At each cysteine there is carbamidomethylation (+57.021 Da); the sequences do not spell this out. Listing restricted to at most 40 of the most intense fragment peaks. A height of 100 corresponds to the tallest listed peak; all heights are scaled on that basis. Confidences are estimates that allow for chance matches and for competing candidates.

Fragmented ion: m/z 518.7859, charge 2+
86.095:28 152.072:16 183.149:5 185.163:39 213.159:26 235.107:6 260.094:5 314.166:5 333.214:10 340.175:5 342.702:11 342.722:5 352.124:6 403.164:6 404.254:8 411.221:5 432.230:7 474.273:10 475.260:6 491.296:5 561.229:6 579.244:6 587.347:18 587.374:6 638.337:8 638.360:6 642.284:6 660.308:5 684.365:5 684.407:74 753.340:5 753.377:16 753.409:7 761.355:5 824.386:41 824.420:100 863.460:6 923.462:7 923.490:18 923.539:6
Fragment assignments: 333.214 -> y3, 404.254 -> y4, 638.360 -> y6, 753.377 -> y7, 824.420 -> y8, 923.490 -> y9, 213.159 -> b2, 185.163 -> a2, 235.107 -> internal FS, 86.095 -> imm. L/I
Putative IDs:
1. IVADFSASVK (99%)
Calculated monoisotopic mass: 1035.5601 Da
Precursor mass error: -2.7 ppm
Intensity explained: 45%
Species: Homo sapiens
Residues the ladder does not order: F5-S6, S8-K10

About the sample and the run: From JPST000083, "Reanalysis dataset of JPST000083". Organism of origin: Homo sapiens. Sample conditions: strain: 414C2 induced pluripotent stem cell line; material: cells. The proteins had been digested by trypsin. Spectrometer: TripleTOF 5600.